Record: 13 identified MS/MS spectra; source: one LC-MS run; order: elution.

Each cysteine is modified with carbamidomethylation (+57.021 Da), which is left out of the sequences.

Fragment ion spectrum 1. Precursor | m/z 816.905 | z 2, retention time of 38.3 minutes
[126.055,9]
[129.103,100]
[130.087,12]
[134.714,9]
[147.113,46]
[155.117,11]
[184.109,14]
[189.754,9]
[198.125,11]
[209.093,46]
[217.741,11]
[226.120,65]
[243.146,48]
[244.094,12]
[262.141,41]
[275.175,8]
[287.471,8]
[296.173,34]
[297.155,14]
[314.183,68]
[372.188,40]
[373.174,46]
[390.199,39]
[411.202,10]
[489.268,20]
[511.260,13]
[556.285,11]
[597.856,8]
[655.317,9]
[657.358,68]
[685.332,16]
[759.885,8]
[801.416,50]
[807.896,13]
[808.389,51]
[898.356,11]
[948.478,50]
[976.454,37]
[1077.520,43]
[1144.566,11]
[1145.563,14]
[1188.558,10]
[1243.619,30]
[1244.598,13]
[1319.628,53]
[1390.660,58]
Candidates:
1. NKANQEFGSPAVQDK - confident, 99%
Peak assignments: 129.10 is y1-H2O, 130.09 is y1-NH3, 147.11 is y1, 226.12 is b2-NH3, 243.15 is b2, 244.09 is int(QD), 262.14 is y2, 296.17 is b3-H2O, 297.16 is b3-NH3, 314.18 is b3, 372.19 is y3-H2O, 373.17 is y3-NH3, 390.20 is y3, 411.20 is b4-NH3, 489.27 is y4, 556.29 is b5, 657.36 is y6, 685.33 is b6, 759.89 is y14(2+), 801.42 is y8, 807.90 is p-H2O(2+), 808.39 is p-NH3(2+), 948.48 is y9, 976.45 is b9, 1077.52 is y10, 1188.56 is y11-NH3, 1243.62 is b12, 1319.63 is y12, 1390.66 is y13

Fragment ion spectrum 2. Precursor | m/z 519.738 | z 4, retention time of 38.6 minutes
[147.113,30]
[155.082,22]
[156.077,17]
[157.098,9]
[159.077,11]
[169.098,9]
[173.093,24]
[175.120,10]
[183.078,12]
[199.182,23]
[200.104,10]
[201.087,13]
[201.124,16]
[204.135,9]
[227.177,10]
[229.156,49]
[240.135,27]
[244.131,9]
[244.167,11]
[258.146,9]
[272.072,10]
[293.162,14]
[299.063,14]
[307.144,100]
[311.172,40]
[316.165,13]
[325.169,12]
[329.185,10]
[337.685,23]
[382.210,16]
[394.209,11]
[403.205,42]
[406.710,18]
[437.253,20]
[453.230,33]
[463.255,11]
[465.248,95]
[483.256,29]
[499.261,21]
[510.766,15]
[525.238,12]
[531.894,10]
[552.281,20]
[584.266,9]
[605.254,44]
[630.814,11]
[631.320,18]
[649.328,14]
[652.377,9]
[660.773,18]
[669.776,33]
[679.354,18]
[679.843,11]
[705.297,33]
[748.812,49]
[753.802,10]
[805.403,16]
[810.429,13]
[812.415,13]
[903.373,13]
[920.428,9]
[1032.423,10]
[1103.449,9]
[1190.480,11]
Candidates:
1. EKAPGPSAECEDLRNDCK - confident, 99%
Peak assignments: 147.11 is y1, 155.08 is int(PG), 159.08 is int(SA), 169.10 is int(AP), 173.09 is int(AE-CO), 183.08 is int(AE-H2O), 201.09 is int(AE), 240.14 is b2-H2O, 258.15 is b2, 307.14 is y2, 311.17 is b3-H2O, 325.17 is b7-H2O(2+), 329.19 is b3, 403.21 is y6(2+), 465.25 is b5-H2O, 483.26 is b5, 499.26 is int(DLRN), 525.24 is y8(2+), 531.89 is y13(3+), 605.25 is y9(2+), 649.33 is b7-H2O, 660.77 is y10-H2O(2+), 669.78 is y10(2+), 705.30 is y11(2+), 748.81 is y12(2+), 805.40 is y6, 920.43 is y7

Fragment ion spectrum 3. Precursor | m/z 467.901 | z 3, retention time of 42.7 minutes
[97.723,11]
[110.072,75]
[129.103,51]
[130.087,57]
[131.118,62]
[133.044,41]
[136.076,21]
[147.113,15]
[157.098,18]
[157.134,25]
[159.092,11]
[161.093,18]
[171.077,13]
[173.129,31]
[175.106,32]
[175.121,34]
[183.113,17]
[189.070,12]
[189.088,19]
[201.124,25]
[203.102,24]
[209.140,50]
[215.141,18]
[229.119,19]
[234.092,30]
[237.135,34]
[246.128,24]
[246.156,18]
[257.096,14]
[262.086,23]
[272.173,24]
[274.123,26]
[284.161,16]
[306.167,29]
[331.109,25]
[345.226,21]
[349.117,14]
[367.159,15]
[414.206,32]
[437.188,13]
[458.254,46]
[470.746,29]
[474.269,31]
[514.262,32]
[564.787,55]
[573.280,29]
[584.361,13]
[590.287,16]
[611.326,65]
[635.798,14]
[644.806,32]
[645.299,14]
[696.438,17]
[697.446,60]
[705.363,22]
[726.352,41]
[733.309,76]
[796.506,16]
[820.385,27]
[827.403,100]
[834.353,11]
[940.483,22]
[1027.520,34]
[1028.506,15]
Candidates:
1. ICTSITDHEVAR - confident, 99%
Peak assignments: 110.07 is H immonium, 133.04 is C(cam) immonium, 175.12 is y1, 246.13 is a2, 246.16 is y2, 274.12 is b2, 306.17 is y5(2+), 331.11 is int(CTS-H2O), 345.23 is y3, 349.12 is int(CTS), 414.21 is y7(2+), 470.75 is y8(2+), 474.27 is y4, 514.26 is y9(2+), 564.79 is y10(2+), 611.33 is y5, 635.80 is y11-H2O(2+), 644.81 is y11(2+), 726.35 is y6, 827.40 is y7, 940.48 is y8, 1027.52 is y9

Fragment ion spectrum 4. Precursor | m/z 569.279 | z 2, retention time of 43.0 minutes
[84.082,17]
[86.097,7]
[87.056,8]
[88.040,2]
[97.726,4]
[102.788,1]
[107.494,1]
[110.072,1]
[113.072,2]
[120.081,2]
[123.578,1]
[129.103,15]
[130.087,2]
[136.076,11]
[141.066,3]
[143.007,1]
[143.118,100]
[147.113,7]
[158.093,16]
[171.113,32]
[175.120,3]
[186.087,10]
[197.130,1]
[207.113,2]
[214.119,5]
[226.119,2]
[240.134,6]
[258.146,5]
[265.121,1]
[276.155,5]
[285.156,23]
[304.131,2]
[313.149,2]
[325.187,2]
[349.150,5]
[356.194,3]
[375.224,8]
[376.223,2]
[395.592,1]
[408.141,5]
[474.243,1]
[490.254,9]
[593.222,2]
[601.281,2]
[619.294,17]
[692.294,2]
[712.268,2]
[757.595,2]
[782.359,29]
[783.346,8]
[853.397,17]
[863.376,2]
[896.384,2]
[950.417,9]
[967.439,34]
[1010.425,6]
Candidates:
1. AVNAYEDVEK - confident, 99%
Peak assignments: 84.08 is K-NH3 immonium, 87.06 is N immonium, 88.04 is D immonium, 129.10 is y1-H2O, 130.09 is y1-NH3, 136.08 is Y immonium, 143.12 is a2, 147.11 is y1, 158.09 is int(NA-CO), 171.11 is b2, 186.09 is int(NA), 214.12 is int(VN), 258.15 is y2-H2O, 276.16 is y2, 285.16 is b3, 349.15 is int(NAY), 356.19 is b4, 375.22 is y3, 408.14 is int(YED), 490.25 is y4, 601.28 is y5-H2O, 619.29 is y5, 782.36 is y6, 853.40 is y7, 950.42 is y8-NH3, 967.44 is y8

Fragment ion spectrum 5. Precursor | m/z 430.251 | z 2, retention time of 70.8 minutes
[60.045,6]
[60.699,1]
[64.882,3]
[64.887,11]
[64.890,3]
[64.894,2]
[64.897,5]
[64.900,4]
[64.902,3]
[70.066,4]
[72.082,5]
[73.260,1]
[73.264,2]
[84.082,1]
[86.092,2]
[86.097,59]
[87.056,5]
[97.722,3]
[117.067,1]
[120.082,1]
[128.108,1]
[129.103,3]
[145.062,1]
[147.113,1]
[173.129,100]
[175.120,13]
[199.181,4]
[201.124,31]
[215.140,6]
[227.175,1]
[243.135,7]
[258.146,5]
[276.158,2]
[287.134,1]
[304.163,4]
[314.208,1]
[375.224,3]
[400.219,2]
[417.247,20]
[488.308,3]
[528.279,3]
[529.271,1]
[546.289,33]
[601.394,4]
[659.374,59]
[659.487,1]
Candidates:
1. SLLEIER - fairly confident, 95%
Peak assignments: 60.05 is a1, 86.10 is L/I immonium, 173.13 is a2, 175.12 is y1, 199.18 is int(LL-CO), 201.12 is b2, 215.14 is int(LE-CO), 227.18 is int(LL), 243.14 is int(LE), 287.13 is y2-NH3, 304.16 is y2, 314.21 is b3, 400.22 is y3-NH3, 417.25 is y3, 528.28 is y4-H2O, 546.29 is y4, 659.37 is y5
Looks chimeric with: SGLLLVEK [z=2] - 145.06 is b2, 147.11 is y1, 258.15 is b3, 276.16 is y2, 375.22 is y3, 488.31 is y4, 601.39 is y5

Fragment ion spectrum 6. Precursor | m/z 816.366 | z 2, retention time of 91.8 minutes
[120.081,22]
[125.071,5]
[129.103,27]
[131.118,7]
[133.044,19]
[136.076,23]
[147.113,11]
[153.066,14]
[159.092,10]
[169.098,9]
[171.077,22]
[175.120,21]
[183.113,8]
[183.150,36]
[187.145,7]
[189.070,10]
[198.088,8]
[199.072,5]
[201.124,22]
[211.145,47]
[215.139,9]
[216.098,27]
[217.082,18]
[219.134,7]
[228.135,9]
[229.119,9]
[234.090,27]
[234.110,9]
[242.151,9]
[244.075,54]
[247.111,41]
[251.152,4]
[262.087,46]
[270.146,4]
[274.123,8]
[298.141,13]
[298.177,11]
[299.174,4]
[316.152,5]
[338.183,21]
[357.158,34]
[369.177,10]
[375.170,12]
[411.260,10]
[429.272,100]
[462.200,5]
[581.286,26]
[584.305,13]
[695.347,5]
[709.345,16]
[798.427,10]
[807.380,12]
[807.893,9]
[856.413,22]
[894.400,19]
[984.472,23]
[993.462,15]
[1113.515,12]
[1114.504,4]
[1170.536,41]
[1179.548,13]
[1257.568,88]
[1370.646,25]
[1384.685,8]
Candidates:
1. CTISGEQFQGWYR - fairly confident, 90%
Peak assignments: 120.08 is F immonium, 133.04 is a1, 136.08 is Y immonium, 159.09 is W immonium, 175.12 is y1, 183.11 is int(IS-H2O), 187.15 is int(TI-CO), 201.12 is int(IS), 215.14 is int(TI), 234.09 is a2, 244.08 is b2-H2O, 262.09 is b2, 338.18 is y2, 357.16 is b3-H2O, 375.17 is b3, 462.20 is b4, 581.29 is y4, 709.35 is y5, 856.41 is y6, 984.47 is y7, 1113.52 is y8, 1170.54 is y9, 1257.57 is y10, 1370.65 is y11

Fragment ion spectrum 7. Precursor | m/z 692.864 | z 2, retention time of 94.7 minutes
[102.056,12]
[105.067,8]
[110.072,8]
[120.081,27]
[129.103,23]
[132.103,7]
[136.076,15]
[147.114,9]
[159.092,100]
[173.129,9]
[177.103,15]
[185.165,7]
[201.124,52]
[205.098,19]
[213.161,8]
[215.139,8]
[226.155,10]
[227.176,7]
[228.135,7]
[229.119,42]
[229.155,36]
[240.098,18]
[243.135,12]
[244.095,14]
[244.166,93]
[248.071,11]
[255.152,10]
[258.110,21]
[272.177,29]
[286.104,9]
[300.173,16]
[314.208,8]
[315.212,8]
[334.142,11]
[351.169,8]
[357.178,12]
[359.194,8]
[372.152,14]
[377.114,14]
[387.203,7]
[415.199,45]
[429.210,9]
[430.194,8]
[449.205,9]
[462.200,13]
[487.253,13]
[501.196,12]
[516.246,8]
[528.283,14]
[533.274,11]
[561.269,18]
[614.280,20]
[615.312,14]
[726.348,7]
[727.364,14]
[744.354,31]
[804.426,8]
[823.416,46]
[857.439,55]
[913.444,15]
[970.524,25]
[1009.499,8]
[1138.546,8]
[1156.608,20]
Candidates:
1. VLEWVSSNEPPK - fairly confident, 90%
Peak assignments: 102.06 is E immonium, 129.10 is y1-H2O, 147.11 is y1, 159.09 is W immonium, 185.17 is a2, 213.16 is b2, 226.16 is y2-H2O, 244.17 is y2, 314.21 is a3, 415.20 is int(EWV), 528.28 is b4, 857.44 is y8

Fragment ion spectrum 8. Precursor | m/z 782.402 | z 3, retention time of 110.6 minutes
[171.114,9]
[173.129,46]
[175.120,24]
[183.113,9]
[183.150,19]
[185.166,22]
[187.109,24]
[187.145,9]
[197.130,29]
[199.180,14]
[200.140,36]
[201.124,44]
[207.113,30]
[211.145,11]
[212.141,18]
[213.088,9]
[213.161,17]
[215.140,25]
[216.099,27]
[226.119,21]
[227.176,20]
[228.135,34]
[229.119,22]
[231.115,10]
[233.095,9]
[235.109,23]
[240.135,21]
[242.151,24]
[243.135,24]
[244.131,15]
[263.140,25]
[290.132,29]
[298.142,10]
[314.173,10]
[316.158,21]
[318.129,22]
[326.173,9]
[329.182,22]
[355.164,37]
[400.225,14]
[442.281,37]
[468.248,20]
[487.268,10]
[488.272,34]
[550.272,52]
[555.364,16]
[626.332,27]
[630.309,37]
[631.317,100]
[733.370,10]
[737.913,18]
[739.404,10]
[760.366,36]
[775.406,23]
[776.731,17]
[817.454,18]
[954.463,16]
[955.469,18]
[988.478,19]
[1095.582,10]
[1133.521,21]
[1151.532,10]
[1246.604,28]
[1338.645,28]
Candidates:
1. AGLQPVDDVSIVYEVEPSGSQR - fairly confident, 90%
Peak assignments: 175.12 is y1, 242.15 is b3, 316.16 is y6(2+), 326.17 is int(VEP), 631.32 is y6, 760.37 is y7, 775.41 is y14(2+), 776.73 is p-NH3(3+), 988.48 is y9, 1095.58 is b11, 1133.52 is y10-H2O, 1151.53 is y10

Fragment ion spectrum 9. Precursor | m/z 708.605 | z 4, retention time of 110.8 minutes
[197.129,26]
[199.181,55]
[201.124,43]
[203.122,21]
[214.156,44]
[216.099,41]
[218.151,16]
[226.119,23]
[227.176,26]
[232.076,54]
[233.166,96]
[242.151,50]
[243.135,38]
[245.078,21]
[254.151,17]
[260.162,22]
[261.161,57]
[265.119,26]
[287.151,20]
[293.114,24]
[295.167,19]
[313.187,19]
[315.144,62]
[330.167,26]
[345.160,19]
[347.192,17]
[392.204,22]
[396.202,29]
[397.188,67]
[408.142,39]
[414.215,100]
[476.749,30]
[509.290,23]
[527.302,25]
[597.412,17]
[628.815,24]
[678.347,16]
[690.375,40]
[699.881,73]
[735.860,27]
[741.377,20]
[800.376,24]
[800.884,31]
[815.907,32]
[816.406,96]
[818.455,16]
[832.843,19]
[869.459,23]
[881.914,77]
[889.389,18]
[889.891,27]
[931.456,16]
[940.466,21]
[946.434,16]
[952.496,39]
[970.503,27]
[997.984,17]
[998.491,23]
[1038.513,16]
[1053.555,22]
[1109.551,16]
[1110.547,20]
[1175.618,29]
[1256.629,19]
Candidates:
1. LLFHETQTVYEDVFADKTFEEAAK - fairly confident, 90%
Peak assignments: 199.18 is a2, 201.12 is y2-NH3, 218.15 is y2, 227.18 is b2, 408.14 is int(YED), 476.75 is b8-H2O(2+), 628.82 is y11(2+), 678.35 is y12(2+), 735.86 is y13(2+), 800.38 is y14(2+), 800.88 is y14(2+)+i, 869.46 is b7, 881.91 is y15(2+), 931.46 is y16(2+), 952.50 is b8-H2O, 970.50 is b8, 1038.51 is y9, 1109.55 is y10, 1110.55 is y10+i, 1256.63 is y11

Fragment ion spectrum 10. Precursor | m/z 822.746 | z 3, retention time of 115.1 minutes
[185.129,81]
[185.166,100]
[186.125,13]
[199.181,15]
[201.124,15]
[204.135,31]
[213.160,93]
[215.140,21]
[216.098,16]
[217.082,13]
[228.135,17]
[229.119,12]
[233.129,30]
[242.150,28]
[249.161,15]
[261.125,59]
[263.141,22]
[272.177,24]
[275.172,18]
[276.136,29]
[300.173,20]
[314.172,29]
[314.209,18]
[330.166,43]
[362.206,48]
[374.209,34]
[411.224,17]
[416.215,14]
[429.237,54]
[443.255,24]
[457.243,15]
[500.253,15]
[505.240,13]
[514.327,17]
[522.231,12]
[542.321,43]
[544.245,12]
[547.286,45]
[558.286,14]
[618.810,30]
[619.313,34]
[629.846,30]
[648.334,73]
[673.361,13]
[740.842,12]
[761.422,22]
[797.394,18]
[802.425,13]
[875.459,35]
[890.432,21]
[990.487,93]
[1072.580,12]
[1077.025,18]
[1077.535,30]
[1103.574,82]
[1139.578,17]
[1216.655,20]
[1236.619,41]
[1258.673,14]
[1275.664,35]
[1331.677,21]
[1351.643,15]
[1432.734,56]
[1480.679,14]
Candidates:
1. IAEPYIWLEDPDSDETKAFVK - fairly confident, 90%
Peak assignments: 185.13 is b2, 314.17 is b3, 411.22 is b4, 618.81 is y11(2+), 619.31 is y11(2+)+i, 740.84 is y13(2+), 797.39 is y14(2+), 890.43 is y15(2+), 1077.03 is y18(2+), 1077.54 is y18(2+)+i, 1139.58 is y10, 1236.62 is y11, 1351.64 is y12, 1480.68 is y13

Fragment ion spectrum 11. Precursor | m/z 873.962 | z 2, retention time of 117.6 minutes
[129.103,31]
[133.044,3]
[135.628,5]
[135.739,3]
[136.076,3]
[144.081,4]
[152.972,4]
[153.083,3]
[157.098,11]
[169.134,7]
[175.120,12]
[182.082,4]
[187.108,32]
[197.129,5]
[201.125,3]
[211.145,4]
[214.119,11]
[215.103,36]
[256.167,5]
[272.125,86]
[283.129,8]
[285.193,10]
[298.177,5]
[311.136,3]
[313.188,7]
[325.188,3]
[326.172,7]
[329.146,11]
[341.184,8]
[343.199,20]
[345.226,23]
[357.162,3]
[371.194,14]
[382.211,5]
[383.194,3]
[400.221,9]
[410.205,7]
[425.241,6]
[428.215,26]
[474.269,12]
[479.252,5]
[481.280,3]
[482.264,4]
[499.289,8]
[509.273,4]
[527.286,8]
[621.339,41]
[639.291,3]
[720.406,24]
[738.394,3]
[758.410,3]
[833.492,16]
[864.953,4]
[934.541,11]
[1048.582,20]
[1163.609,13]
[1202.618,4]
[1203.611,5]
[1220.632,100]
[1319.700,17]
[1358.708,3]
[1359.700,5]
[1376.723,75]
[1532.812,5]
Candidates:
1. DVGVGVGDNTLVFEGIR - confident, 99%
Peak assignments: 129.10 is int(VG-CO), 157.10 is int(VG), 175.12 is y1, 187.11 is a2, 214.12 is int(GVG), 215.10 is b2, 256.17 is int(VGV), 272.13 is b3, 313.19 is int(VGVG), 329.15 is int(GVGD), 343.20 is a4, 345.23 is y3, 371.19 is b4, 400.22 is a5, 410.21 is b5-H2O, 428.22 is b5, 474.27 is y4, 499.29 is a6, 509.27 is b6-H2O, 527.29 is b6, 621.34 is y5, 720.41 is y6, 738.39 is y14(2+), 833.49 is y7, 864.95 is p-H2O(2+), 934.54 is y8, 1048.58 is y9, 1163.61 is y10, 1202.62 is y11-H2O, 1203.61 is y11-NH3, 1220.63 is y11, 1319.70 is y12, 1358.71 is y13-H2O, 1359.70 is y13-NH3, 1376.72 is y13, 1532.81 is y15

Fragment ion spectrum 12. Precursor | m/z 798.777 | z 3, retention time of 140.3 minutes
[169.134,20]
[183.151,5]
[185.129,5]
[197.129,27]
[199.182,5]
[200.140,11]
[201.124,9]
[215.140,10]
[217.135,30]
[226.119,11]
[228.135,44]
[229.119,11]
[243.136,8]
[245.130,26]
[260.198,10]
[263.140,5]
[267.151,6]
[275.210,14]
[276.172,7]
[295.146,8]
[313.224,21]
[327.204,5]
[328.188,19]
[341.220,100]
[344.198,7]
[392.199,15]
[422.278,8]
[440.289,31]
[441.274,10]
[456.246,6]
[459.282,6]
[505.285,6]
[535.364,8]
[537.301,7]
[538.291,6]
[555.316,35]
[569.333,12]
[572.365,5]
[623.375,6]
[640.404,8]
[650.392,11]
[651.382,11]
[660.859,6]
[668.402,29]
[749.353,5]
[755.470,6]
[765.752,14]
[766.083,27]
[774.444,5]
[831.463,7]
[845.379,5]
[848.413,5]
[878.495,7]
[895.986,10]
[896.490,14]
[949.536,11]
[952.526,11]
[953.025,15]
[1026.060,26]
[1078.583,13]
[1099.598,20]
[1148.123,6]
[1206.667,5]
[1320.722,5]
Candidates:
1. VPFFIEDLLNKEALDDIFKK - confident, 99%
Peak assignments: 169.13 is a2, 197.13 is b2, 275.21 is y2, 341.22 is int(LLN), 344.20 is b3, 392.20 is int(PFF), 422.28 is y3, 456.25 is int(DLLN), 505.29 is int(PFFI), 535.36 is y4, 650.39 is y5, 660.86 is y11(2+), 749.35 is int(PFFIED), 765.75 is y19(3+), 766.08 is y19(3+)+i, 831.46 is y14(2+), 848.41 is b7, 878.50 is y7, 895.99 is y15(2+), 896.49 is y15(2+)+i, 949.54 is y8, 952.53 is y16(2+), 953.03 is y16(2+)+i, 1026.06 is y17(2+), 1078.58 is y9, 1099.60 is y18(2+), 1148.12 is y19(2+), 1206.67 is y10, 1320.72 is y11

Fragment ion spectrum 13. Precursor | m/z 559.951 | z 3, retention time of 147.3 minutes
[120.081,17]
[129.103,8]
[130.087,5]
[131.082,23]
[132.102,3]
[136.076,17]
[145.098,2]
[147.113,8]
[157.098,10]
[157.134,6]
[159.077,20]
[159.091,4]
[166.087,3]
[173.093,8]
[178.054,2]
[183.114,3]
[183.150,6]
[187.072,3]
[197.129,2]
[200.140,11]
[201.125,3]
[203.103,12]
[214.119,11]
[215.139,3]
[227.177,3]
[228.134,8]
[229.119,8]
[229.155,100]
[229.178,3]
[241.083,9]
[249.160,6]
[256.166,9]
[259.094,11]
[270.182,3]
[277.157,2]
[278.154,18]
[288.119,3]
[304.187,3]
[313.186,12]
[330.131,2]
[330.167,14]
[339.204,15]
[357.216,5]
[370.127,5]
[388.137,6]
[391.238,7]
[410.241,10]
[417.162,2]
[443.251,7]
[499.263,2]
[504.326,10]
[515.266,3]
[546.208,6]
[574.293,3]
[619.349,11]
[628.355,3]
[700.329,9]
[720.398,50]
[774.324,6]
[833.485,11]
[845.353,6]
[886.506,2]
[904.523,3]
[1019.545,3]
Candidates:
1. SAEEELDALTDLLMK - confident, 99%
Peak assignments: 129.10 is y1-H2O, 130.09 is y1-NH3, 131.08 is a2, 147.11 is y1, 159.08 is b2, 278.15 is y2, 288.12 is b3, 330.13 is int(AEE), 330.17 is int(LTD), 370.13 is int(EEE-H2O), 388.14 is int(EEE), 391.24 is y3, 417.16 is b4, 443.25 is int(LTDL), 504.33 is y4, 546.21 is b5, 619.35 is y5, 720.40 is y6, 774.32 is b7, 833.49 is y7, 845.35 is b8, 886.51 is y8-H2O, 904.52 is y8, 1019.55 is y9

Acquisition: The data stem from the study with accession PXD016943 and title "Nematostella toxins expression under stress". Biological source: Nematostella vectensis. Three female polyps per tube frozen in liquid nitrogen, lysed in 8 M urea/400 mM ammonium bicarbonate, centrifuged, BCA assay; 10 µg protein analysed by LC-MS/MS on Q Exactive Plus, label-free quantification, technical triplicates. Sample conditions: material: whole polyps (3 females pooled); strain: North Carolina population; treatment: control (20 °C, normal conditions). The proteins underwent trypsin digestion. Dissociation method: HCD.